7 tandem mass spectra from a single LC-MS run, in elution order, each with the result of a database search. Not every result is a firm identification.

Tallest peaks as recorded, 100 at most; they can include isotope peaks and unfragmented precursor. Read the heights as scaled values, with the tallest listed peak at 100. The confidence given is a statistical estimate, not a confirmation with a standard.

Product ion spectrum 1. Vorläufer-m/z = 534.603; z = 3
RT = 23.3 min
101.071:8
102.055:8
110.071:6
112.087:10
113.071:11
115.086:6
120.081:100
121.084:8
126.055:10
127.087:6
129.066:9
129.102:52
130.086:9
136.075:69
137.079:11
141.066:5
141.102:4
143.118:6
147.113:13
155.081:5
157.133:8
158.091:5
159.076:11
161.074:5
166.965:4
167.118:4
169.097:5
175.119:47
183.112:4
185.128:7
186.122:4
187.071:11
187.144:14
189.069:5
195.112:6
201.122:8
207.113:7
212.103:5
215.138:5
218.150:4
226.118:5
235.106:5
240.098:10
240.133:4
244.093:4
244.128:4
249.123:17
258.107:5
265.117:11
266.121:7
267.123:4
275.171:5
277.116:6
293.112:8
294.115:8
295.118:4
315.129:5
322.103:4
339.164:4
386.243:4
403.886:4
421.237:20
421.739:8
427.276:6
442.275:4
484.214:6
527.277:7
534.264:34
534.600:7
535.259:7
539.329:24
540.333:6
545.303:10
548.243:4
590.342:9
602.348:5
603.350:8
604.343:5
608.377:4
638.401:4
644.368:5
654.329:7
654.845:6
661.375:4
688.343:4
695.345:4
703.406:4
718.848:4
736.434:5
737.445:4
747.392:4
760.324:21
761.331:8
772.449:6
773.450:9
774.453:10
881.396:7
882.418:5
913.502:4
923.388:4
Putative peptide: FEDRPDYAYLRR at M+1 (55%)
Peak annotations: 102.055 is imm(E), 112.087 is imm(R-NH3), 120.081 is imm(F), 121.084 is imm(F) 13C, 136.075 is imm(Y), 137.079 is imm(Y) 13C, 158.091 is y1-NH3, 175.119 is y1, 249.123 is a2, 277.116 is b2, 403.886 is y9+++, 421.237 is y6++, 421.739 is y6++ 13C, 427.276 is y3-NH3, 484.214 is DRPD internal, 527.277 is y8++, 534.264 is precursor+++, 534.600 is precursor+++ 13C, 548.243 is b4, 590.342 is y4-NH3, 654.329 is y10-NH3++, 661.375 is y5-NH3, 718.848 is y11-NH3++, 760.324 is b6, 761.331 is b6 13C, 923.388 is b7

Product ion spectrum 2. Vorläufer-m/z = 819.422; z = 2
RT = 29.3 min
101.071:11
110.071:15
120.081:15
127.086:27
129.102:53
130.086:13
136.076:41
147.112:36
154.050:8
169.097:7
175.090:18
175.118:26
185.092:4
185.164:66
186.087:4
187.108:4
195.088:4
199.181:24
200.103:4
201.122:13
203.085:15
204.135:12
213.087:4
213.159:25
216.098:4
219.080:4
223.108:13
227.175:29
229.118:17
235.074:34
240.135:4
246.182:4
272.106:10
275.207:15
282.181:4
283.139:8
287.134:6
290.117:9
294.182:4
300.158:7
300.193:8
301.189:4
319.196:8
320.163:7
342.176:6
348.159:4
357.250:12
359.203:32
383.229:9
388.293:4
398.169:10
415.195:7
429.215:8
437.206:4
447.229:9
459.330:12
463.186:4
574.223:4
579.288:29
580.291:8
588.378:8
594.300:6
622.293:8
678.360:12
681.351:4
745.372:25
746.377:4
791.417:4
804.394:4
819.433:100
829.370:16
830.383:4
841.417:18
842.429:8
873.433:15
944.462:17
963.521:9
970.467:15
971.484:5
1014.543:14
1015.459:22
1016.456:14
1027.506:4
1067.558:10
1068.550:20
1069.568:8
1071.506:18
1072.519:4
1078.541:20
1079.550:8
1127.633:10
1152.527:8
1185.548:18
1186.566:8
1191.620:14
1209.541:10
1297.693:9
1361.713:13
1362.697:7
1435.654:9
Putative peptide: LLVGYM(ox)AGAPEEAATK at M+1 (85%)
Peak annotations: 129.102 is y1-H2O, 130.086 is y1-NH3, 136.076 is imm(Y), 147.112 is y1, 199.181 is a2, 227.175 is b2, 301.189 is y3-H2O, 319.196 is y3, 745.372 is y7, 746.377 is y7 13C, 873.433 is y9, 944.462 is y10, 1027.506 is y11-CH4SO

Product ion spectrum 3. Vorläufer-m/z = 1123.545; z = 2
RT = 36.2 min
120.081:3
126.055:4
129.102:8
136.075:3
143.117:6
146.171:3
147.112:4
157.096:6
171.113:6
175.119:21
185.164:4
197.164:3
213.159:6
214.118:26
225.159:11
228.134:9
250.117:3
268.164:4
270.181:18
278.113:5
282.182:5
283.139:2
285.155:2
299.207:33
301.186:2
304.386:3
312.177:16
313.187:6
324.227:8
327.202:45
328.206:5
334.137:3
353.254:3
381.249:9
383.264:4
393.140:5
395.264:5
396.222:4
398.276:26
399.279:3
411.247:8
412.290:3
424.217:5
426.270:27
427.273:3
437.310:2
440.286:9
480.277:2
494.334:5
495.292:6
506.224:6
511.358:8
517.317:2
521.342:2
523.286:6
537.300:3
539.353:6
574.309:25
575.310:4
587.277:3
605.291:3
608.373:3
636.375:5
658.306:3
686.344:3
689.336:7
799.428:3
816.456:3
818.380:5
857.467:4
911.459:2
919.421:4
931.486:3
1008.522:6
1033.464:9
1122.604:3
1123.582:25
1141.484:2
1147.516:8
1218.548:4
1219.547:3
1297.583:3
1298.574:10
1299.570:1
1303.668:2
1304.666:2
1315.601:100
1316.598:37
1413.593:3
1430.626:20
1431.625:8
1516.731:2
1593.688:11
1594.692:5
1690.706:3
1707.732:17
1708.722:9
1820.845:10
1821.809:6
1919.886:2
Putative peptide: unknown

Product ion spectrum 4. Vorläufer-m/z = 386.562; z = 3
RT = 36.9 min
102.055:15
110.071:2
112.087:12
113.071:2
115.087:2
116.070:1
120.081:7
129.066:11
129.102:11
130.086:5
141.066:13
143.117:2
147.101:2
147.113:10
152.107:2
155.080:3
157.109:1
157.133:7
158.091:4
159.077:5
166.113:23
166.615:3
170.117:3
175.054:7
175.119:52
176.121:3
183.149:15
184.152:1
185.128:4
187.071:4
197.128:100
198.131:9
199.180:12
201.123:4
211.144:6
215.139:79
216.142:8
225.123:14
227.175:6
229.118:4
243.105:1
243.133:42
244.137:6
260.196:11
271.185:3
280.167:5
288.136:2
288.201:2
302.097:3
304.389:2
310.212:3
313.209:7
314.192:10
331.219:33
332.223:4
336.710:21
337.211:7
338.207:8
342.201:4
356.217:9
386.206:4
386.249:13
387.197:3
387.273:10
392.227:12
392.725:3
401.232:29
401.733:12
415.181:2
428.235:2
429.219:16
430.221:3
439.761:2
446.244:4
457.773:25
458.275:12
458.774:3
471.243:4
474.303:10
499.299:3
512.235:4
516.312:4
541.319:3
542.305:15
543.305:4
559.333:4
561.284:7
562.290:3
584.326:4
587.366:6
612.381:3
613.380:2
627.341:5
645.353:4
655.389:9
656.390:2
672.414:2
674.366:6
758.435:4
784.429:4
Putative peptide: ELLELLDRR at M+1 (99%)
Peak annotations: 102.055 is a1, 112.087 is imm(R-NH3), 157.109 is y1-H2O, 158.091 is y1-NH3, 166.113 is y2++, 166.615 is y2++ 13C, 175.119 is y1, 176.121 is y1 13C, 199.180 is LL-CO internal, 201.123 is LD-CO internal, 215.139 is a2, 216.142 is a2 13C, 225.123 is b2-H2O, 227.175 is LL internal, 229.118 is LD internal, 243.133 is b2, 244.137 is b2 13C, 280.167 is y4++, 313.209 is y2-H2O, 314.192 is y2-NH3, 331.219 is y2, 332.223 is y2 13C, 336.710 is y5++, 337.211 is y5++ 13C, 338.207 is b3-H2O, 342.201 is LLD internal, 356.217 is b3, 392.227 is y6-H2O++, 392.725 is y6-H2O++ 13C, 401.232 is y6++, 401.733 is y6++ 13C, 428.235 is y3-H2O, 429.219 is y3-NH3, 430.221 is y3-NH3 13C, 446.244 is y3, 457.773 is y7++, 458.275 is y7++ 13C, 458.774 is y7++ 13C2, 471.243 is ELLD internal, 541.319 is y4-H2O, 542.305 is y4-NH3, 543.305 is y4-NH3 13C, 559.333 is y4, 655.389 is y5-NH3, 656.390 is y5-NH3 13C, 672.414 is y5, 784.429 is y6-NH3

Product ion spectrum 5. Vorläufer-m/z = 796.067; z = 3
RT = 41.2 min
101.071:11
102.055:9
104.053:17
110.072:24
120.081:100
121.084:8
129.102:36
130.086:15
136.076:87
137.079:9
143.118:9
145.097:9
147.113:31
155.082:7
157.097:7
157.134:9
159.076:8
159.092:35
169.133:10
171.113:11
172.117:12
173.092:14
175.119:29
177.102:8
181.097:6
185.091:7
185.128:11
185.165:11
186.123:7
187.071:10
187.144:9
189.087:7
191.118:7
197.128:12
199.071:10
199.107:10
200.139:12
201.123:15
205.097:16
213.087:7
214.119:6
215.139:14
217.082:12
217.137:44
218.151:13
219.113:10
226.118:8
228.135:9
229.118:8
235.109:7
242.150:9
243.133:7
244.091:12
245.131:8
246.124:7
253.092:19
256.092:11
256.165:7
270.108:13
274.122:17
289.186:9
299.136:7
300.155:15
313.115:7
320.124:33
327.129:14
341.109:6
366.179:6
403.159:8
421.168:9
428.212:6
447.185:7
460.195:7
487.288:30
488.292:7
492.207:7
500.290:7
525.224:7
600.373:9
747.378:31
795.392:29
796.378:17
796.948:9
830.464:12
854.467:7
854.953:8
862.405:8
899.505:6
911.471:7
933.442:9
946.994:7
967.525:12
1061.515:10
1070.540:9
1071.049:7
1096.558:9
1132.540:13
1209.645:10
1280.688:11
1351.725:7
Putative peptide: FGDTAANDGALAALEHTQ(deam)LPTAAK at M+2 (90%)
Peak annotations: 102.055 is imm(E), 110.072 is imm(H), 120.081 is imm(F), 121.084 is imm(F) 13C, 129.102 is y1-H2O, 130.086 is y1-NH3, 145.097 is y3++, 147.113 is y1, 177.102 is a2, 200.139 is y2-H2O, 201.123 is y2-NH3, 205.097 is b2, 218.151 is y2, 242.150 is GAL internal, 244.091 is DGA internal, 256.165 is ALA internal, 289.186 is y3, 320.124 is b3, 403.159 is b4-H2O, 421.168 is b4, 487.288 is y5, 488.292 is y5 13C, 492.207 is b5, 600.373 is y6, 795.392 is precursor+++, 830.464 is y8, 911.471 is y18++, 946.994 is y19++, 967.525 is y9, 1096.558 is y10, 1209.645 is y11, 1280.688 is y12, 1351.725 is y13

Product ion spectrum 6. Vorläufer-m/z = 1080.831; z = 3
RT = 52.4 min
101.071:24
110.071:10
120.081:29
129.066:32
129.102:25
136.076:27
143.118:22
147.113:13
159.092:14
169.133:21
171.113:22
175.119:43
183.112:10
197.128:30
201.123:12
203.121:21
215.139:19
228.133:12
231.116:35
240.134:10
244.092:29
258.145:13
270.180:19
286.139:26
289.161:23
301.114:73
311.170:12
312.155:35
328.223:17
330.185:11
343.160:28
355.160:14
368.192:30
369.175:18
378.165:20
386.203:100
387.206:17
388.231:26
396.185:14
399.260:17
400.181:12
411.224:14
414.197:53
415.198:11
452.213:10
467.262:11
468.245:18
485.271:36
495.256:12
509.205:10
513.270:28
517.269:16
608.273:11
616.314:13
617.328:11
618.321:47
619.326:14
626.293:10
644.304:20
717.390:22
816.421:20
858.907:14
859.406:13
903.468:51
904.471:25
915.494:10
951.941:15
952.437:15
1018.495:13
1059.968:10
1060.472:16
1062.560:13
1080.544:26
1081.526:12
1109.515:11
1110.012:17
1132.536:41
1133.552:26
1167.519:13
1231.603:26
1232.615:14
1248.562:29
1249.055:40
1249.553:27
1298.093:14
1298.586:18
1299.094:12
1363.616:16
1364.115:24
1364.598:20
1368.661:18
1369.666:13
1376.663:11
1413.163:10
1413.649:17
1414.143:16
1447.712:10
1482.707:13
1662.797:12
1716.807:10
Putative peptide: GADGIVMVYDVTDADSFNHVNDWVTEVNR at M+2 (99%)
Peak annotations: 101.071 is a2, 110.071 is imm(H), 120.081 is imm(F), 129.066 is b2, 136.076 is imm(Y), 143.118 is GI-CO internal, 159.092 is imm(W), 171.113 is GI internal, 175.119 is y1, 183.112 is VT-H2O internal, 201.123 is VT internal, 203.121 is VM-CO internal, 231.116 is VM internal, 244.092 is b3, 270.180 is GIV internal, 286.139 is DGI internal, 289.161 is y2, 301.114 is b4, 330.185 is VMV internal, 343.160 is EVN internal, 378.165 is VYD internal, 386.203 is a5, 387.206 is a5 13C, 388.231 is y3, 396.185 is b5-H2O, 414.197 is b5, 415.198 is b5 13C, 485.271 is a6, 495.256 is b6-H2O, 509.205 is MVYD internal, 513.270 is b6, 517.269 is y4, 616.314 is y10++, 618.321 is y5, 619.326 is y5 13C, 626.293 is b7-H2O, 644.304 is b7, 717.390 is y6, 858.907 is y14++, 859.406 is y14++ 13C, 903.468 is y7, 904.471 is y7 13C, 951.941 is y16++, 952.437 is y16++ 13C, 1018.495 is y8, 1059.968 is y18++, 1060.472 is y18++ 13C, 1109.515 is y19++, 1110.012 is y19++ 13C, 1132.536 is y9, 1231.603 is y10, 1232.615 is y10 13C, 1248.562 is y21++, 1249.055 is y21++ 13C, 1249.553 is y21++ 13C2, 1298.093 is y22++, 1298.586 is y22++ 13C, 1299.094 is y22++ 13C2, 1363.616 is y23++, 1364.115 is y23++ 13C, 1368.661 is y11, 1369.666 is y11 13C, 1482.707 is y12, 1716.807 is y14

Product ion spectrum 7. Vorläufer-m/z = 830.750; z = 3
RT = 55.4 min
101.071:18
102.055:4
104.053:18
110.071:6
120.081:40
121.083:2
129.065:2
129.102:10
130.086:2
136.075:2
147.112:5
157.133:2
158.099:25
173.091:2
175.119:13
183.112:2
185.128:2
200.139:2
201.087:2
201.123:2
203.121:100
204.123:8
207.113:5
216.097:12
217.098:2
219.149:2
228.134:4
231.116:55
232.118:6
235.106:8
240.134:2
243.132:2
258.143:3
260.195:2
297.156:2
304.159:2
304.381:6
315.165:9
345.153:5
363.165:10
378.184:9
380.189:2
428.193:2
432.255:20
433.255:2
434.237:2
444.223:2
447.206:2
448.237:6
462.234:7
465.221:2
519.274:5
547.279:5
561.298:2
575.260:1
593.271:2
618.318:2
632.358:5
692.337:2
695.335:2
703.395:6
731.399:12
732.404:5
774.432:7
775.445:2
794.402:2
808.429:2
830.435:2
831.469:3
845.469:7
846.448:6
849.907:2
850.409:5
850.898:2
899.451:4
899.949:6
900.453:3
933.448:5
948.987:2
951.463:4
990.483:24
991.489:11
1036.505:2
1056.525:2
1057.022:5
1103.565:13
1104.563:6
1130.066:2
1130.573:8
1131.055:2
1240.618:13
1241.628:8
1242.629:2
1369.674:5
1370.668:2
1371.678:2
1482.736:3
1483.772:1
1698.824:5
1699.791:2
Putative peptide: MVFSQVVTDLEHLGSDLADKER at M+1 (99%)
Peak annotations: 101.071 is imm(Q), 102.055 is imm(E), 104.053 is imm(M), 110.071 is imm(H), 120.081 is imm(F), 121.083 is imm(F) 13C, 157.133 is LA-CO internal, 175.119 is y1, 183.112 is VT-H2O internal, 185.128 is LA internal, 200.139 is QV-CO internal, 201.123 is VT internal, 203.121 is a2, 204.123 is a2 13C, 207.113 is FS-CO internal, 216.097 is SQ internal, 217.098 is FS-H2O internal, 228.134 is QV internal, 231.116 is b2, 232.118 is b2 13C, 235.106 is FS internal, 240.134 is KE-H2O internal, 243.132 is LE internal, 258.143 is KE internal, 297.156 is SQV-H2O internal, 304.159 is y2, 315.165 is SQV internal, 345.153 is FSQ-H2O internal, 363.165 is FSQ internal, 378.184 is b3, 380.189 is LEH internal, 432.255 is y3, 433.255 is y3 13C, 447.206 is b4-H2O, 462.234 is VFSQ internal, 465.221 is b4, 547.279 is y4, 575.260 is b5-H2O, 593.271 is b5, 618.318 is y5, 692.337 is b6, 731.399 is y6, 732.404 is y6 13C, 846.448 is y7, 849.907 is y15++, 850.409 is y15++ 13C, 899.451 is y16++, 899.949 is y16++ 13C, 900.453 is y16++ 13C2, 933.448 is y8, 948.987 is y17++, 990.483 is y9, 991.489 is y9 13C, 1056.525 is y19++, 1057.022 is y19++ 13C, 1103.565 is y10, 1104.563 is y10 13C, 1130.066 is y20++, 1130.573 is y20++ 13C, 1240.618 is y11, 1241.628 is y11 13C, 1242.629 is y11 13C2, 1369.674 is y12, 1370.668 is y12 13C, 1371.678 is y12 13C2, 1482.736 is y13, 1698.824 is y15

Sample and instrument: Taxon: Prorocentrum donghaiense. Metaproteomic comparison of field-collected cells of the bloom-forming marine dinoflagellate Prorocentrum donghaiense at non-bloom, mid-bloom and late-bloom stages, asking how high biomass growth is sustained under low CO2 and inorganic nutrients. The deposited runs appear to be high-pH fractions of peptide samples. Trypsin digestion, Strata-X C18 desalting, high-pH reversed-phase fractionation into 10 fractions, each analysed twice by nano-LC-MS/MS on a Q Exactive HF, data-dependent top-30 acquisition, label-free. Experimental condition: material: cells (field phytoplankton); setting: coastal sea, dinoflagellate bloom area; extract: tryptic peptides, high-pH reversed-phase fraction. Proteins were digested with trypsin. Instrument: Q Exactive HF (fragmentation by HCD).